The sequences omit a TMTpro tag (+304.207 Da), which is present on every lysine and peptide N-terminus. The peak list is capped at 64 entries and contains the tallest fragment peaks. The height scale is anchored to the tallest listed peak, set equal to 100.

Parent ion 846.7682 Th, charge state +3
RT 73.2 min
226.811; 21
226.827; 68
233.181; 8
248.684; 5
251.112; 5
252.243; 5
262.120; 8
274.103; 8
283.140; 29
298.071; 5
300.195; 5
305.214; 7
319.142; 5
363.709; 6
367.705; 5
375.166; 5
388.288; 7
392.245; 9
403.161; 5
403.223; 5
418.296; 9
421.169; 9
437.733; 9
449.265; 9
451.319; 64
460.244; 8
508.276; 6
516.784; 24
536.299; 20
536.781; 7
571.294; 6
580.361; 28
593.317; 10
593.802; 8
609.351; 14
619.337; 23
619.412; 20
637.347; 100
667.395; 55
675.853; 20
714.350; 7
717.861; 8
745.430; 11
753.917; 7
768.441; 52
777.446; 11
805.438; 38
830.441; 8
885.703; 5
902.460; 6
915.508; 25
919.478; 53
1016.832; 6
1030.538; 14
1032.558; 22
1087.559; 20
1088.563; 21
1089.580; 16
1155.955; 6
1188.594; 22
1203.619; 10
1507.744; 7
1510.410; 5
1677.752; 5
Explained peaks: internal NF = 262.120, internal TGD = 274.103, internal PAN = 283.140, tag ion = 305.214, b_1 = 392.245, internal FTGD = 421.169, b_2 = 449.265, y_1 = 451.319, b_3 = 536.299, y_2 = 580.361, a_4 = 609.351, b_4-H2O = 619.337, b_4 = 637.347, y_3 = 667.395, y_4 = 768.441, a_6 = 777.446, b_6 = 805.438, b_7-NH3 = 902.460, y_5 = 915.508, b_7 = 919.478, y_6 = 1030.538, b_8 = 1032.558, y_7 = 1087.559, y_7 M+1 = 1088.563, b_9 = 1089.580, y_8 = 1188.594, b_10 = 1203.619
Match: SGSTPANLGNFTGDFTSEK
Probability: 99%
PTMs: only the fixed ones | Elemental formula: C98[13C]14H174N24[15N]4O38 | Organism: Bdellovibrio bacteriovorus | Measured neutral mass: 2537.283 Da | Residues whose order the peaks leave open: P5-A6

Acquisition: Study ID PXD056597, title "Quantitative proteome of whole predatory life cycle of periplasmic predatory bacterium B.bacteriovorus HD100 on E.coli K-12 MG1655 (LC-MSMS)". Species sampled: Bdellovibrio bacteriovorus HD100. Experimental condition: strain: HD100 and K-12 MG1655; material: cell pellet; genotype: wild type; medium: Ca/HEPES buffer. The enzyme used for digestion was trypsin. Measured on Orbitrap Fusion Lumos.